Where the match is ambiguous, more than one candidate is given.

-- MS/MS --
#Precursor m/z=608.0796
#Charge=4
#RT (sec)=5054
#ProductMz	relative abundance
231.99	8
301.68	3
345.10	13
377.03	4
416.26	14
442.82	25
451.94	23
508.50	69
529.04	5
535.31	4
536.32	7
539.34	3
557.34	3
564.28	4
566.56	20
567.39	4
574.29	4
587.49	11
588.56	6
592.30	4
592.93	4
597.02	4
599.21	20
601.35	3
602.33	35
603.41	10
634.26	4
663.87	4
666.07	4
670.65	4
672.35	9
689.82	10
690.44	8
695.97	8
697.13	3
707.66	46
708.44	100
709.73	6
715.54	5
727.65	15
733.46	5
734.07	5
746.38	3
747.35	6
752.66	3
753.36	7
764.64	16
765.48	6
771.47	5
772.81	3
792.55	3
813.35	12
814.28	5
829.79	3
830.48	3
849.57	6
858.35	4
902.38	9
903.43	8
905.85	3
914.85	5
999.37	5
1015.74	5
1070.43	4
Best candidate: [TMT6plex]-LPVMTMIPDVDC[Carbamidomethyl]LLWAIGR (prob. 99%)
Mods: a TMT 6/10/11-plex tag on the N-terminus and carbamidomethylation on C12; Monoisotopic mass: 2428.2884 Da; Intensity explained: 40%; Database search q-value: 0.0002; Order taken from the database: L1-V3, M4-T5, P8-V10, D11-L14, G18-R19
Labelled peaks:
231.99: y_2
345.10: y_3
416.26: y_4
451.94: b_6++
508.50: b_7++
539.34: b_3
602.33: y_5
603.41: y_5 iso1
663.87: b_10++
707.66: y_12++
753.36: b_5-H2O
764.64: y_13++
771.47: b_5
829.79: y_14++
902.38: b_6

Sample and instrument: Sample species: Homo sapiens. Conditions of this sample: material: cell line lysate. Proteins were proteolysed with trypsin. Mass spectrometer Orbitrap Fusion, fragmentation CID. Low-resolution MS/MS; allow 0.5 m/z on fragment masses.